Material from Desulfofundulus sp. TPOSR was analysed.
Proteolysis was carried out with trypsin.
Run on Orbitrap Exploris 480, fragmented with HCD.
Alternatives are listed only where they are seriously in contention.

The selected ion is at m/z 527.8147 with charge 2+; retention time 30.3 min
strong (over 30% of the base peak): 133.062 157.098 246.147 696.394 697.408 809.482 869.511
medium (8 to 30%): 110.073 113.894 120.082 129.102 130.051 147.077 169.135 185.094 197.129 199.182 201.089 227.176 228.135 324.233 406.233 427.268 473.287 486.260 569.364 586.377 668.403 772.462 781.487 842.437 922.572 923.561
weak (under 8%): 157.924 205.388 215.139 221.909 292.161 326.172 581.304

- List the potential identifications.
  KEDLPILIN [99%]

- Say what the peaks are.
    133.062 y1
  199.182 internal IL-28
  227.176 internal IL
  228.135 y2-18
  246.147 y2
  292.161 b5^2+
  324.233 internal LPI
  326.172 internal DLP
  486.260 b4
  569.364 y5
  668.403 a6
  696.394 b6
  781.487 a7
  809.482 b7
  922.572 b8

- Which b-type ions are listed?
  b4, b5, b6, b7 and b8.

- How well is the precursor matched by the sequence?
  Computed m/z 527.8108, giving +7.4 ppm error.

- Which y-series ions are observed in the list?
  y1, y2 and y5.